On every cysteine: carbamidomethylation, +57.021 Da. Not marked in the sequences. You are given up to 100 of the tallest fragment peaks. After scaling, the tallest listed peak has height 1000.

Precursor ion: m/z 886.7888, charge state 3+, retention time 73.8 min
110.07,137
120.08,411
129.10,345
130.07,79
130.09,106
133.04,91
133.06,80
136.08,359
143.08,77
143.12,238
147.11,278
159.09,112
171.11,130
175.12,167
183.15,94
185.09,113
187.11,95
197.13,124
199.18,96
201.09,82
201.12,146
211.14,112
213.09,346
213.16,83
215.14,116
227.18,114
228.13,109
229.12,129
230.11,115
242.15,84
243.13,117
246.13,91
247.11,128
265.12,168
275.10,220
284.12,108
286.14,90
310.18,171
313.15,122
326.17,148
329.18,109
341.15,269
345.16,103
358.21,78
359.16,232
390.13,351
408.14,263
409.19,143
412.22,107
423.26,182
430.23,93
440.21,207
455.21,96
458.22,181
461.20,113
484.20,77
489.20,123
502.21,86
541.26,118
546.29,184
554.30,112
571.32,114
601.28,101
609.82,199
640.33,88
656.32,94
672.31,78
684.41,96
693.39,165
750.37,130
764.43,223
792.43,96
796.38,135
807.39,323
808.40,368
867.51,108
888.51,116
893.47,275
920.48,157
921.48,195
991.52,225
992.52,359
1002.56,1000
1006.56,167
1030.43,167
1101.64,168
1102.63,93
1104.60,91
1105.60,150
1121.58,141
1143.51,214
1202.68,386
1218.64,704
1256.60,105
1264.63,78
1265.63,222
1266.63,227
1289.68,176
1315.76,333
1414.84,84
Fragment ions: 129.10 -> y1-H2O+, 130.09 -> y1-NH3+, 136.08 -> Y immonium, 143.12 -> a2+, 147.11 -> y1+, 171.11 -> b2+, 228.13 -> int VAG, 284.12 -> int APD, 286.14 -> b3+, 310.18 -> y2+, 326.17 -> int PDI, 423.26 -> y3+, 455.21 -> int PDIE, 484.20 -> b5-H2O+, 502.21 -> b5+, 601.28 -> b6+, 609.82 -> y11++, 693.39 -> y6+, 764.43 -> y7+, 893.47 -> y8+, 1006.56 -> y9+, 1030.43 -> b11+, 1121.58 -> y10+, 1143.51 -> b12+, 1218.64 -> y11+, 1256.60 -> b13+, 1289.68 -> y12+
Sequences that fit:
- GIDSEVAGDADILLAPDIEAGNVLYK (confidence 0.99)
Modified residues: none | Elemental formula: C117H188N28O42 | Error: +0.4 ppm | Cleavages seen: 17 of 25 | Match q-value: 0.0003

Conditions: The protein sample was treated with trypsin for digestion. Instrument: Orbitrap Exploris 480, HCD.